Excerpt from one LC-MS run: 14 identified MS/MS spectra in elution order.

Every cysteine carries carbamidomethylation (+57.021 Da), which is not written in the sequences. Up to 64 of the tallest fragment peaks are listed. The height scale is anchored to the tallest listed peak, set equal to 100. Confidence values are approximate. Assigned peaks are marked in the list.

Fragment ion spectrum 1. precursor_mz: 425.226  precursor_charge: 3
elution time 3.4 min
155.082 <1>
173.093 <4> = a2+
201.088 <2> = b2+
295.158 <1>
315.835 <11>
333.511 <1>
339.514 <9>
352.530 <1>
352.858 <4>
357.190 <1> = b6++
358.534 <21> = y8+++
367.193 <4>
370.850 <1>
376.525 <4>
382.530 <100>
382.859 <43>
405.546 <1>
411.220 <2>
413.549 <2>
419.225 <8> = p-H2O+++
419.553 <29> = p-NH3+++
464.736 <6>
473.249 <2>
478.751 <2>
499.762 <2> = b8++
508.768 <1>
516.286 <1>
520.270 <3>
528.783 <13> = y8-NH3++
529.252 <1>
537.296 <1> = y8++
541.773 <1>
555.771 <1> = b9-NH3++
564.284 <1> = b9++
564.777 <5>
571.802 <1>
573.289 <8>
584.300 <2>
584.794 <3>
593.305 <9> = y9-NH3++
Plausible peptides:
1. AEAREREREK (0.90)
Calculated mass: 1272.6535 Da
Bond coverage: 4 of 9

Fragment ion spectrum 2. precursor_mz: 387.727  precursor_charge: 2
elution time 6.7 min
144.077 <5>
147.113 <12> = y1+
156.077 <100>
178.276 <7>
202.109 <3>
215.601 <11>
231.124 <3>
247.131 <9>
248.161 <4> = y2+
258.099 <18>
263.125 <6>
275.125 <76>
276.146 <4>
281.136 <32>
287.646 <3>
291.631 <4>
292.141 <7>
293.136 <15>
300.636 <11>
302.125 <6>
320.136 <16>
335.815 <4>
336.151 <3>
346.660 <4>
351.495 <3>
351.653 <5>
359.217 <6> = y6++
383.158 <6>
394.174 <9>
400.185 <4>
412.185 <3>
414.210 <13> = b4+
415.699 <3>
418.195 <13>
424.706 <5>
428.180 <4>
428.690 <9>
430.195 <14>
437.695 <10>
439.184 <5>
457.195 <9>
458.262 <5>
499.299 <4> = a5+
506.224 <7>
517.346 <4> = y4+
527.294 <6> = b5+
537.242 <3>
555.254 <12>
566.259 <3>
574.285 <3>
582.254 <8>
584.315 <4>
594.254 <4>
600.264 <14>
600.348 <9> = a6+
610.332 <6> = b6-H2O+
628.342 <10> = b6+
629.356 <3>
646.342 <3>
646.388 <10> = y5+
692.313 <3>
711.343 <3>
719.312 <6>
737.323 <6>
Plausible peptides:
1. GAERLTK (0.90)
Calculated mass: 773.4396 Da
Bond coverage: 6 of 6

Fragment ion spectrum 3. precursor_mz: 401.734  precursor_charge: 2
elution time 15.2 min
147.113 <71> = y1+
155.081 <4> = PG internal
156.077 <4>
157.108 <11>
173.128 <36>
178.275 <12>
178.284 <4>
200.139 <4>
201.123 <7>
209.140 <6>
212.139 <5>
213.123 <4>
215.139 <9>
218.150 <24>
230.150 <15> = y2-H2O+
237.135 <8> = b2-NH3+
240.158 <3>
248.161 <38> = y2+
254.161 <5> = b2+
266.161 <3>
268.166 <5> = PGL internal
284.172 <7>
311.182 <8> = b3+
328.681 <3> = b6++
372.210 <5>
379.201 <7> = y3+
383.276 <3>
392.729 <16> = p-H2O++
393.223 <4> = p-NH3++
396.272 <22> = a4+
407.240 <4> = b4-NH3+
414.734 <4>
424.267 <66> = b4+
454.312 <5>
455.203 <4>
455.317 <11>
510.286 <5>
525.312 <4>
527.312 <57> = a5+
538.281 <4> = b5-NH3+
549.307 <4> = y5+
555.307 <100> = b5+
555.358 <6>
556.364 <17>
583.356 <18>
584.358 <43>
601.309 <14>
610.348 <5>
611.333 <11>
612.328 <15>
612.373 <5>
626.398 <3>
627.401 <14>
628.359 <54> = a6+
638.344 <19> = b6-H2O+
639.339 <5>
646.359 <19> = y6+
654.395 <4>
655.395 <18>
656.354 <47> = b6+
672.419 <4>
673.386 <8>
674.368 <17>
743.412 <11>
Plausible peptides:
1. RPGLMTK (0.99)
Calculated mass: 801.4531 Da
Bond coverage: 6 of 6
Protein: DNA polymerase kappa (POLK, Q9UBT6)
Residues: 843-849
Another precursor seems to contribute: RLIAEAK/2 at m/z 400.75, with y2+ at 218.150, b3+ at 383.276, b4+ at 454.312, b5+ at 583.356, b6+ at 654.395

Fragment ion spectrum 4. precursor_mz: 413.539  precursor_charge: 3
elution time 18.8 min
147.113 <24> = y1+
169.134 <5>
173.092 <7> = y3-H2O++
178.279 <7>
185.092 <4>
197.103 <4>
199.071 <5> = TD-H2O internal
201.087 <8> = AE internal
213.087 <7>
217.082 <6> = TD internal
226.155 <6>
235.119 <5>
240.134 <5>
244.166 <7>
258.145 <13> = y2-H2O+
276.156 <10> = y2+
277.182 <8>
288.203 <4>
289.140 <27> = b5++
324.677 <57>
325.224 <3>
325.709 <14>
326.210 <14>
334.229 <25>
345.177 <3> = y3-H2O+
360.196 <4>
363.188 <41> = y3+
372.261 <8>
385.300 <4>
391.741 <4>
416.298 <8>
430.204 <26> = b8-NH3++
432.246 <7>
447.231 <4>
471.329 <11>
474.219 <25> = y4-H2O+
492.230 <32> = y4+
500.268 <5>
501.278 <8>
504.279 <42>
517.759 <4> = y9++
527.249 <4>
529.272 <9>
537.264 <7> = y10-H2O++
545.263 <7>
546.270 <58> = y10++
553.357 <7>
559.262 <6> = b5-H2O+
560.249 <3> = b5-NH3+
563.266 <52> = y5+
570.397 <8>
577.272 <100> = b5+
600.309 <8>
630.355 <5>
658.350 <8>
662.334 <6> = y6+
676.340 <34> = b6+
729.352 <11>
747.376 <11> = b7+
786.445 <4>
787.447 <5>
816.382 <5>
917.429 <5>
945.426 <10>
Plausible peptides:
1. FGRTDVAESEK (0.99)
Calculated mass: 1237.5939 Da
Bond coverage: 8 of 10
Another precursor seems to contribute: GRTETLKPDPHLRK/4 at m/z 412.74, with y3+ at 416.298, b5+ at 545.263, y4+ at 553.357, b6+ at 658.350, b7+ at 786.445

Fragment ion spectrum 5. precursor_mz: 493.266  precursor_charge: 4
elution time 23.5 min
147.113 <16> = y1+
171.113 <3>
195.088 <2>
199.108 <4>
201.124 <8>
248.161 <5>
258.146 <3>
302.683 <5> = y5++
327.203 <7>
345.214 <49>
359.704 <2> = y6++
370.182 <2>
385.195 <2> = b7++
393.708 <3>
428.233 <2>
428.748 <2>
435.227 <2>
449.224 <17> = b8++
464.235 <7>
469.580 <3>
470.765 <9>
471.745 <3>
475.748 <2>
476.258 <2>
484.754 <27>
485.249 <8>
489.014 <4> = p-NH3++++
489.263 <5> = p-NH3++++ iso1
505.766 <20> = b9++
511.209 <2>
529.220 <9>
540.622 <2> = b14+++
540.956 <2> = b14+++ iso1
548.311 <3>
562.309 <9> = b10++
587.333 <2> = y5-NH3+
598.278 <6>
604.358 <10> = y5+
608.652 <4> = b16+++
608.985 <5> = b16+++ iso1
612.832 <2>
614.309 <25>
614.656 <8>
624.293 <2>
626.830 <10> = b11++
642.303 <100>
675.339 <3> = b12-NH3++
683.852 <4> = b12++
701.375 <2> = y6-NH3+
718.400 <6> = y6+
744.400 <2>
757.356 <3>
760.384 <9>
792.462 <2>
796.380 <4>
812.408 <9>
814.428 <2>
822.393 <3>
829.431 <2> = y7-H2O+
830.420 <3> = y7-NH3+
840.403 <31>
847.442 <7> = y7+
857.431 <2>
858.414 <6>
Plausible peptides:
1. RGNNRNGQLLENPRFGK (0.99)
Calculated mass: 1969.0354 Da
Bond coverage: 8 of 16
Protein: Phosphatidylinositol-3,5-bisphosphate 3-phosphatase MTMR4 (MTMR4, Q9NYA4)
Residues: 866-882

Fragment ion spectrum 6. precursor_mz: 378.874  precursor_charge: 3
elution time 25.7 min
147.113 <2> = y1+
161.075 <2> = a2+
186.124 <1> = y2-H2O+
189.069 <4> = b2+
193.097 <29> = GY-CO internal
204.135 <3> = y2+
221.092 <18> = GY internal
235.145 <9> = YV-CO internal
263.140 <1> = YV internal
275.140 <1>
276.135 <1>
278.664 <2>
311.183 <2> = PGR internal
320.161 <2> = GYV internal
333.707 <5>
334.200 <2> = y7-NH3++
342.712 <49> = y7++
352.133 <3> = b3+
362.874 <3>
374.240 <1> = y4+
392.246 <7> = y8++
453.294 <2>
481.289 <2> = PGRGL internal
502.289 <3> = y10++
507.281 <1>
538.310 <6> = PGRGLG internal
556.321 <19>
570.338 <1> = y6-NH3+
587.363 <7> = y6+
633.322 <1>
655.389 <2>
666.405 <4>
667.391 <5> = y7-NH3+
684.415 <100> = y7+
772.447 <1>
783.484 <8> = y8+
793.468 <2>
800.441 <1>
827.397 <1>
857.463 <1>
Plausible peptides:
1. MGYVPGRGLGK (0.99)
Calculated mass: 1133.6015 Da
Bond coverage: 8 of 10

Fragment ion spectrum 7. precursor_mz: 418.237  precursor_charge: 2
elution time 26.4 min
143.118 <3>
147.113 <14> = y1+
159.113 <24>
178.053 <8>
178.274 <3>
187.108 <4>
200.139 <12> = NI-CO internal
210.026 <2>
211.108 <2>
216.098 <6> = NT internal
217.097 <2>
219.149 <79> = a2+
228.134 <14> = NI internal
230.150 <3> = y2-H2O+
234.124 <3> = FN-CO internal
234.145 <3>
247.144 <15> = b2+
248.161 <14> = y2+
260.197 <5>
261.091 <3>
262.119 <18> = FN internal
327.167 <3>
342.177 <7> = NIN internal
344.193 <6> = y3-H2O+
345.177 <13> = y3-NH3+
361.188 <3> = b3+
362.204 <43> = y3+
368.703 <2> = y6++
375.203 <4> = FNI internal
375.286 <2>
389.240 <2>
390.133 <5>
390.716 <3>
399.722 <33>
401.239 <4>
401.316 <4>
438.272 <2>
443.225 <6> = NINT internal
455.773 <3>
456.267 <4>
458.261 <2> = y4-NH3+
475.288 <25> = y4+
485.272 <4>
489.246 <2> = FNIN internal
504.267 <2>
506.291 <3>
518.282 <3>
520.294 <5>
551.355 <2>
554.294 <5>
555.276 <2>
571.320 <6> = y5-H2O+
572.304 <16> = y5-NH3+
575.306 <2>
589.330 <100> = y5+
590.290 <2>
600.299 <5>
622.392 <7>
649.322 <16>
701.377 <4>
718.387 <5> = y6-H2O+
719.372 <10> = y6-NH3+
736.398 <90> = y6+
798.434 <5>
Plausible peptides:
1. VFNINTK (0.99)
Calculated mass: 834.4600 Da
Bond coverage: 6 of 6
Protein: NEDD4-binding protein 2 (N4BP2, Q86UW6)
Residues: 1053-1059

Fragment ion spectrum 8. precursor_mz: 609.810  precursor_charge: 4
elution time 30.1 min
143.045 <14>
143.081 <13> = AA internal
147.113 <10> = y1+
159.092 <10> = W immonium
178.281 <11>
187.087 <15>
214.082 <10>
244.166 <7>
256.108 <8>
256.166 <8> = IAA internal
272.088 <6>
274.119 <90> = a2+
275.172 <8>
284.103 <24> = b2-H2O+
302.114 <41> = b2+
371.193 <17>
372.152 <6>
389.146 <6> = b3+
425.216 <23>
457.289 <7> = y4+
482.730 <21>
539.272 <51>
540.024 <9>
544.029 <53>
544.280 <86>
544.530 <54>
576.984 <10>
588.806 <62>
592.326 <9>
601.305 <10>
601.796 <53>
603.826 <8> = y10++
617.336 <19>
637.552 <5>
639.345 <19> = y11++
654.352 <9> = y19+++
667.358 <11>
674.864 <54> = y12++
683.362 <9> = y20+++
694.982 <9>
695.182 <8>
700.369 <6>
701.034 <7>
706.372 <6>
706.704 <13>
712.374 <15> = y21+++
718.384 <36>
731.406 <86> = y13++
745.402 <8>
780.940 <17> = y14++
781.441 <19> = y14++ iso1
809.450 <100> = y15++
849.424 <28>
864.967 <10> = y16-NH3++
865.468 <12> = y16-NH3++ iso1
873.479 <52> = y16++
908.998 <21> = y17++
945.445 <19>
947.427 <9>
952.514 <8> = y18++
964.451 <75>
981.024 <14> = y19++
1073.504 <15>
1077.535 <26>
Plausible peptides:
1. DWSSGSAQGVIAAAQHRQEGPRK (0.99)
Calculated mass: 2435.2054 Da
Bond coverage: 14 of 22
Protein: Transcription factor 20 (TCF20, Q9UGU0)
Residues: 1099-1121

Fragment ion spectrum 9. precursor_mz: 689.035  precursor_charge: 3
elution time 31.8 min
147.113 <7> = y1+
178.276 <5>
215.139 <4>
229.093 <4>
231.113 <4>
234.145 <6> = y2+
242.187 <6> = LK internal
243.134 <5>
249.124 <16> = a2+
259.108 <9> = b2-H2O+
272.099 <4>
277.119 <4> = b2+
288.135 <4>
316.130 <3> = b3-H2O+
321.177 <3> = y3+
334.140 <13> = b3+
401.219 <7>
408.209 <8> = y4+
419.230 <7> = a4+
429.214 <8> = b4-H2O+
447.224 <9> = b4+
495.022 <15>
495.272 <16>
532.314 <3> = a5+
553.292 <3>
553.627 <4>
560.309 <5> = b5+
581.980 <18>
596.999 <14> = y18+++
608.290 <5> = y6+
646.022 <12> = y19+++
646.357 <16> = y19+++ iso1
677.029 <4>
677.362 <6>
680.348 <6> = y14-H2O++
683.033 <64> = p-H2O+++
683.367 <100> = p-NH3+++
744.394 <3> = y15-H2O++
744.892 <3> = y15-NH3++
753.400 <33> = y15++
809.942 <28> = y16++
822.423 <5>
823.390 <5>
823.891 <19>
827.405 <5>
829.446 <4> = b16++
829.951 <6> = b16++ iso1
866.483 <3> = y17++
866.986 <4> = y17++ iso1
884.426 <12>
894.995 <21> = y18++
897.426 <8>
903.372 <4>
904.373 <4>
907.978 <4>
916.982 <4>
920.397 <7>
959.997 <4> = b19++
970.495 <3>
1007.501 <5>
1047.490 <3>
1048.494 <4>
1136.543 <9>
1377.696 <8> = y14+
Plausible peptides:
1. EFGLLKPTSARSGLAESSSK (0.99)
Calculated mass: 2064.0851 Da
Bond coverage: 11 of 19
Protein: Zinc finger protein 638 (ZNF638, Q14966)
Residues: 1436-1455

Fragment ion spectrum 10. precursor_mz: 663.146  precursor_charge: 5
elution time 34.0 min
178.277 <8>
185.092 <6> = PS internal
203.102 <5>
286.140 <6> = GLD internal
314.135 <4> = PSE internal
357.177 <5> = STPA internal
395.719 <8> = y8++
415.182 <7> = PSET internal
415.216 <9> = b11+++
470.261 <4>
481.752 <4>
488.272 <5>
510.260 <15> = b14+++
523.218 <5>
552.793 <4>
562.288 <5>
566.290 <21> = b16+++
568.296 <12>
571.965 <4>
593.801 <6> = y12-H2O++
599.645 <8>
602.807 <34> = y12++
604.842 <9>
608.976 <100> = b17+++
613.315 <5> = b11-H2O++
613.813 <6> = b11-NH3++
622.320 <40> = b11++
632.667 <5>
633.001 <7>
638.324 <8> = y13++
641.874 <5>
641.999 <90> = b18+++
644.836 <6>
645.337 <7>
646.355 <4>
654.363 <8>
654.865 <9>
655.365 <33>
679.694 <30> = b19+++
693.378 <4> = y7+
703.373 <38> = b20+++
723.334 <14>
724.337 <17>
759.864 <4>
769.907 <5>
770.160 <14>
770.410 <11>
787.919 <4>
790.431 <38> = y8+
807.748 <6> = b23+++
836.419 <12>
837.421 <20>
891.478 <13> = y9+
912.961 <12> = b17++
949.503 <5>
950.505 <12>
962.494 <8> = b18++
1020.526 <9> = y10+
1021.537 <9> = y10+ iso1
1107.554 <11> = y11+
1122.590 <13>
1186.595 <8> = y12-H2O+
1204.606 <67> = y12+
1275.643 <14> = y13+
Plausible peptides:
1. RGSVDRMRGLDPSTPAQVIAPSETPSSSSVVK (0.90)
Calculated mass: 3310.6940 Da
Bond coverage: 12 of 31
Protein: Phosphatidate phosphatase LPIN1 (LPIN1, Q14693)
Residues: 122-153

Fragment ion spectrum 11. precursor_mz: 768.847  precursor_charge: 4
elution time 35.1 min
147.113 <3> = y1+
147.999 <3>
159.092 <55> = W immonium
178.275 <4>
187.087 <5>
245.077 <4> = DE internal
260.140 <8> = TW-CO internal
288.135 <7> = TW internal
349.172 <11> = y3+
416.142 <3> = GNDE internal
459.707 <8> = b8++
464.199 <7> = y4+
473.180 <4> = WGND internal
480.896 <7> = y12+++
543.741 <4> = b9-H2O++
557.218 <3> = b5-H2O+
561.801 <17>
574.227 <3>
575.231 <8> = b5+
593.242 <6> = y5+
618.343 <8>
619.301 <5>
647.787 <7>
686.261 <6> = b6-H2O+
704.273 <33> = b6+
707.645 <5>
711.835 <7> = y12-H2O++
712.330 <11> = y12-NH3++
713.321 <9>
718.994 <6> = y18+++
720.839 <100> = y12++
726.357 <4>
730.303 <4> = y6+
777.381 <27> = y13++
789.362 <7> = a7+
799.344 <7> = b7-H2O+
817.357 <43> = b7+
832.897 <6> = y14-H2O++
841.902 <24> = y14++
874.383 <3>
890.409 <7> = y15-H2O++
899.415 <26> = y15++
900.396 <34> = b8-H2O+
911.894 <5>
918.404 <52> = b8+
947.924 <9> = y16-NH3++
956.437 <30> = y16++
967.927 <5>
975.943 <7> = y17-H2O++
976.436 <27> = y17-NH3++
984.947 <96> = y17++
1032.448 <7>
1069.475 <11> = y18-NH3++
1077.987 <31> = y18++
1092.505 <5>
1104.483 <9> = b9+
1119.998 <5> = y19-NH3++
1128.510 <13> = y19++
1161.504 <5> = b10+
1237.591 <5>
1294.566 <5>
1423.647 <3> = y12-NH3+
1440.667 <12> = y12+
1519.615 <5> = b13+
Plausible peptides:
1. KTDDDEITWGNDELPIERTNHEDSDK (0.99)
Calculated mass: 3071.3592 Da
Bond coverage: 15 of 25
Protein: Tyrosine-protein phosphatase non-receptor type 13 (PTPN13, Q12923)
Residues: 2143-2168

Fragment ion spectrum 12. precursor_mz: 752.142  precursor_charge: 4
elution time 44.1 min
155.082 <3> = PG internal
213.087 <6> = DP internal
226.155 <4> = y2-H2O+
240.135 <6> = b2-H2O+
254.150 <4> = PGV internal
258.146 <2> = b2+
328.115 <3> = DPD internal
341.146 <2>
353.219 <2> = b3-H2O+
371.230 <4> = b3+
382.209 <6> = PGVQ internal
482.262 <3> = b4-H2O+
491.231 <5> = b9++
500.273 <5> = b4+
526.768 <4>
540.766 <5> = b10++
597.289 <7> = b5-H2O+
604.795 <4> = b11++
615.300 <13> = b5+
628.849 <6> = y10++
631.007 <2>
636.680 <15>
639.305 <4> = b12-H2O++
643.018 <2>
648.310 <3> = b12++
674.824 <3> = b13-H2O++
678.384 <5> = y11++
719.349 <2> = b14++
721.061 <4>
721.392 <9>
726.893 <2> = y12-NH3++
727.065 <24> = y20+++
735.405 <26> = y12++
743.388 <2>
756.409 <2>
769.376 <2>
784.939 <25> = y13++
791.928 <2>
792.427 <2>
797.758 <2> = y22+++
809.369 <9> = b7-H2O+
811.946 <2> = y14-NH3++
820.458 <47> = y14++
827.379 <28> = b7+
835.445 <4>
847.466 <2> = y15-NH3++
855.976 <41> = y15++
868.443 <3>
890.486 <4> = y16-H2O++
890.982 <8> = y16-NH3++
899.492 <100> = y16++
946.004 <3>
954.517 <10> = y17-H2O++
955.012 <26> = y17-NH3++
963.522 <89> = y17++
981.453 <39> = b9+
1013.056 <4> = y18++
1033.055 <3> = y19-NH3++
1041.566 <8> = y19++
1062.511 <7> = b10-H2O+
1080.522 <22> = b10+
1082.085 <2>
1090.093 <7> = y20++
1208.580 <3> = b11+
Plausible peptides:
1. EKLEDPDPGVQSAAVNVICELARRNPK (0.99)
Calculated mass: 3004.5400 Da
Bond coverage: 15 of 26

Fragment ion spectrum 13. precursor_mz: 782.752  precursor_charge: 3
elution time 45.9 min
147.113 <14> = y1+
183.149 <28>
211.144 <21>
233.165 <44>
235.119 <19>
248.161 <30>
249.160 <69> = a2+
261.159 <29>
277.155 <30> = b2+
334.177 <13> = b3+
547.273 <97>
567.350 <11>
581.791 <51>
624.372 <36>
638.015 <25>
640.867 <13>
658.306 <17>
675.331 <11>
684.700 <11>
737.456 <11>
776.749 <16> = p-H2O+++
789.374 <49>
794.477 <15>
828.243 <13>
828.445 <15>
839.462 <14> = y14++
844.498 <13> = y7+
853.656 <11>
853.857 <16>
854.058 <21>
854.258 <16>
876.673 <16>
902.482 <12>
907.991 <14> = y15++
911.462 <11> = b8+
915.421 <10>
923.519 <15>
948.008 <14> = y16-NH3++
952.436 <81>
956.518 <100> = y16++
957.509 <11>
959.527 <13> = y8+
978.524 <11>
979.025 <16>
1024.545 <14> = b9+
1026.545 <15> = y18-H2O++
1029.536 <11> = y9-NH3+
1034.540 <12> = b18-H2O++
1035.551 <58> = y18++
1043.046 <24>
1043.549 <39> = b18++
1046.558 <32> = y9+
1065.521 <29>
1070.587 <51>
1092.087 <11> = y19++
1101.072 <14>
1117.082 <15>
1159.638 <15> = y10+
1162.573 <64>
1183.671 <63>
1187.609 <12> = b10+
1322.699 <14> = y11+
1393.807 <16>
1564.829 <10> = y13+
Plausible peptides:
1. YLGTPHLELYLSDSLRNLNK (0.99)
Calculated mass: 2345.2379 Da
Bond coverage: 15 of 19
Protein: Protein FAM83D (FAM83D, Q9H4H8)
Residues: 510-529

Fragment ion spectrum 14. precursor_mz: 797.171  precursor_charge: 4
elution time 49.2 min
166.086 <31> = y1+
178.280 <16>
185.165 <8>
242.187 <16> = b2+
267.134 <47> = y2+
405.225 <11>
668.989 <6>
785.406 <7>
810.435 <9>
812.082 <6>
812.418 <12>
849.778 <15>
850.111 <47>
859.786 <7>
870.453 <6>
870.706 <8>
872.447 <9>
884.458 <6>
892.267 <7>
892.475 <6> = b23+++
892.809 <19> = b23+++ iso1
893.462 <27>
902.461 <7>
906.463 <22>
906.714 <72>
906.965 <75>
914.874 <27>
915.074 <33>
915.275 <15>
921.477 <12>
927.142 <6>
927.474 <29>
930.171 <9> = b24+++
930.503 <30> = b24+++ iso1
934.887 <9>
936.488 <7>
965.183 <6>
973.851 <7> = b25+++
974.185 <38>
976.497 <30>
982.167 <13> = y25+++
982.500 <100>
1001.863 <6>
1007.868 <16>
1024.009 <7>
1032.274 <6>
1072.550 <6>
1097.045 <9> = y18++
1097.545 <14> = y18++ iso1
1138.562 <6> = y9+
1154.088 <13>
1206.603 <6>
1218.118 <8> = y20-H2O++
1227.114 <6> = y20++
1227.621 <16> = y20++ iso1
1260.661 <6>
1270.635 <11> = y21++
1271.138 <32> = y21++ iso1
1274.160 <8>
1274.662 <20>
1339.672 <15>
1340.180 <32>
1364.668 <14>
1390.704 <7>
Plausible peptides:
1. IKPGLHSFIFGRPFYTSVQERDVLMTF (0.90)
Calculated mass: 3184.6532 Da
Bond coverage: 9 of 26

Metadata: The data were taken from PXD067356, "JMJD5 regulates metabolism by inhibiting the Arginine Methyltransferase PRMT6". Organisms in this study: Homo sapiens and Mus musculus. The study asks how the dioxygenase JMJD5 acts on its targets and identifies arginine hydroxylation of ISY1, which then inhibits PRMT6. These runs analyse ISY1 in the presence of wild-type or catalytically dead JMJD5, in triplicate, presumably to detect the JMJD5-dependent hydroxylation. Experimental condition: genotype: JMJD5 catalytically dead mutant. The digesting enzyme was trypsin. Mass spectrometer Orbitrap Fusion Lumos, fragmentation HCD.